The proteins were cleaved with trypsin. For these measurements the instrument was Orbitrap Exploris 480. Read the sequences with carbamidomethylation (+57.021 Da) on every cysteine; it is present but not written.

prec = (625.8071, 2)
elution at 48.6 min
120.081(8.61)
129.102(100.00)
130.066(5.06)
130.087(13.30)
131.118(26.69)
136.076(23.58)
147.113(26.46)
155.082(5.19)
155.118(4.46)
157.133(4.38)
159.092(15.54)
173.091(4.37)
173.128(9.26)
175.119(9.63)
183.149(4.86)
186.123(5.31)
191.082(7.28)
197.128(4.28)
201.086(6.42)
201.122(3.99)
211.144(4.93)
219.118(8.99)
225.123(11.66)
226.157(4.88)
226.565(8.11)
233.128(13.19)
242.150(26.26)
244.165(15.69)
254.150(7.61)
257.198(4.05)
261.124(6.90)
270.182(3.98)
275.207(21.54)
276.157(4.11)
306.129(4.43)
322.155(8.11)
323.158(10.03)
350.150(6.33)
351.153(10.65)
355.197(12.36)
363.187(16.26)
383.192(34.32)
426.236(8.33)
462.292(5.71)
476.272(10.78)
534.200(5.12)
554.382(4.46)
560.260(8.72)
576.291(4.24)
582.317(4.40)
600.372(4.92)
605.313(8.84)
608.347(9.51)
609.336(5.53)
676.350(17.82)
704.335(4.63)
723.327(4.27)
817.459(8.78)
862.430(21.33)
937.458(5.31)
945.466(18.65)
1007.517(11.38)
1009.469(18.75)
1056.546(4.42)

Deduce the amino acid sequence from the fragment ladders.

The precursor appears at m/z 625.8071 with charge 2+; its neutral mass is 1249.600 Da.

The y-ion series, read from the C-terminus, with a start of 19.018 (water plus a proton):
y1 147.113: +128.095 = K
y2 276.157: +129.044 = E
y3 363.187: +87.030 = S
y4 476.272: +113.085 = L/I
y5 605.313: +129.041 = E
y6 676.350: +71.037 = A
y7 862.430: +186.080 = W
y8 1009.469: +147.039 = M(+15.99)
From the final y ion to the whole peptide (MH+): 241.14 = possibly L/I + Q

The steps fix [241.14]M[+15.9949]WAELSEK, where a mass stands for residues that they leave open. L = Leu or Ile.

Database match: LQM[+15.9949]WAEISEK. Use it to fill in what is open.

- LQ: calculated 241.143, observed 241.14
Its calculated mass is 1249.601 Da, and the precursor gives 1249.600.

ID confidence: 0.99
Fragment assignments: {"129.102": "y1-H2O", "147.113": "y1", "242.150": "b2", "862.430": "y7", "1009.469": "y8", "945.466": "y8-CH4SO", "676.350": "y6", "363.187": "y3", "159.092": "immonium W", "130.087": "y1-NH3", "225.123": "b2-NH3", "476.272": "y4", "605.313": "y5", "560.260": "y9-H2O²⁺", "534.200": "int(M[+15.9949]WAE)", "276.157": "y2"}